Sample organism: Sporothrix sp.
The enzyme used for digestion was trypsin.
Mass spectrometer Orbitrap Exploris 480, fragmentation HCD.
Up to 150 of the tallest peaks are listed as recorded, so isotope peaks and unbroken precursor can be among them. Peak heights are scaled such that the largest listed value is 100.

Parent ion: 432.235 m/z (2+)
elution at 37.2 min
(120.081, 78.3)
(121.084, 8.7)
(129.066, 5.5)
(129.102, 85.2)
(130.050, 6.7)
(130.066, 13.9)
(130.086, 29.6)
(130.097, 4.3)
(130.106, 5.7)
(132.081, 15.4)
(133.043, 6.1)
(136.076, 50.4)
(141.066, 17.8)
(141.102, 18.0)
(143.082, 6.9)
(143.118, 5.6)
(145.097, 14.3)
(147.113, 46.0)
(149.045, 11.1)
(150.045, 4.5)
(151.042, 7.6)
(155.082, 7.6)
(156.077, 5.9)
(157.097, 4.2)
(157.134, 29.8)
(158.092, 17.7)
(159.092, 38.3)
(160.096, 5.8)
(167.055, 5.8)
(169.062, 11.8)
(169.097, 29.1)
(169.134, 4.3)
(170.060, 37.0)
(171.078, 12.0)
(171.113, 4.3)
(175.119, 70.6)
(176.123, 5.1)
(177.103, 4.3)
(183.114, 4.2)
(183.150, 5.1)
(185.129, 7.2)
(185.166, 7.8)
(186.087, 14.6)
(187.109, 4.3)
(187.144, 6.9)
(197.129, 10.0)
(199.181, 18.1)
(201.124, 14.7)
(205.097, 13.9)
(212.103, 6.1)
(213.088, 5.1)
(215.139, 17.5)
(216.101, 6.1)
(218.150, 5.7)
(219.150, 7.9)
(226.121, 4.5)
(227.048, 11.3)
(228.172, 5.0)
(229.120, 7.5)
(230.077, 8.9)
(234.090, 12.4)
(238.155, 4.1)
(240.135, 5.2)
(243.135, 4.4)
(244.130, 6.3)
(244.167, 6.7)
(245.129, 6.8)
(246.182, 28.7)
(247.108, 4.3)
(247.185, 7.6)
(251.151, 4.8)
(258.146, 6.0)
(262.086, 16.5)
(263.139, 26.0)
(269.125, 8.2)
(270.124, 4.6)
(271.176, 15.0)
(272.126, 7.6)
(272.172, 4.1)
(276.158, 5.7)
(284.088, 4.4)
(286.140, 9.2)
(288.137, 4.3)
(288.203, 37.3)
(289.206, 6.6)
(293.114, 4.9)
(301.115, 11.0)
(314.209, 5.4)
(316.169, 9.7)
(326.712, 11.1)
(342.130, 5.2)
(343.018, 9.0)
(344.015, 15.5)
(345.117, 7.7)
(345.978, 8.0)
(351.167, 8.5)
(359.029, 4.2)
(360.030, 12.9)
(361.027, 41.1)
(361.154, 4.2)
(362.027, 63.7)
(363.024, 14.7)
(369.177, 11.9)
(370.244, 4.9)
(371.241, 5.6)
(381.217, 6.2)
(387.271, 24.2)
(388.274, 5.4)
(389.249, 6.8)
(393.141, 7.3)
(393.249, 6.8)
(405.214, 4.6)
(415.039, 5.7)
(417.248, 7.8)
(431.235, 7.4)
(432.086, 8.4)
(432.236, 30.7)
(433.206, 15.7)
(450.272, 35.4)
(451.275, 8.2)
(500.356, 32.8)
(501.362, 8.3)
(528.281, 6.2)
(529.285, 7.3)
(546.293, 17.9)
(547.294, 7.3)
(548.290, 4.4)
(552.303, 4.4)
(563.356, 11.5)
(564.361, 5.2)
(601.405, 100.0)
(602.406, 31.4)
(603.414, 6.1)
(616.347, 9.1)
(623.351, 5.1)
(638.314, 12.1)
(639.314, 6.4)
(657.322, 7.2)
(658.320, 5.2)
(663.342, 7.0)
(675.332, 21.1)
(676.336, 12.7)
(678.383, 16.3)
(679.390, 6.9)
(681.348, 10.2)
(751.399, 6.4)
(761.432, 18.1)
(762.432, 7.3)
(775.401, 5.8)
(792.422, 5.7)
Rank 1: ANDIGFVK (confidence 99%)
Modifications: none
Matched intensity: 24%
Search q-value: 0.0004
Precursor neutral mass: 862.455 Da
Peak annotations: 147.113 [y1 +K] | 246.182 [y2 +V] | 393.249 [y3 +F] | 450.272 [y4 +G] | 563.356 [y5 +I] | 678.383 [y6 +D] | 792.422 [y7 +N] | 186.087 [b2 +AN] | 301.115 [b3 +D] | 129.102 [y1-H2O] | 130.086 [y1-NH3] | 228.172 [y2-H2O] | 775.401 [y7-NH3] | 169.062 [b2-NH3] | 284.088 [b3-NH3] | 158.092 [a2] | 432.236 [precursor²⁺] | 120.081 [immonium F] | 121.084 [immonium F iso1] | 247.185 [y2 iso1] | 451.275 [y4 iso1] | 564.361 [y5 iso1] | 679.390 [y6 iso1]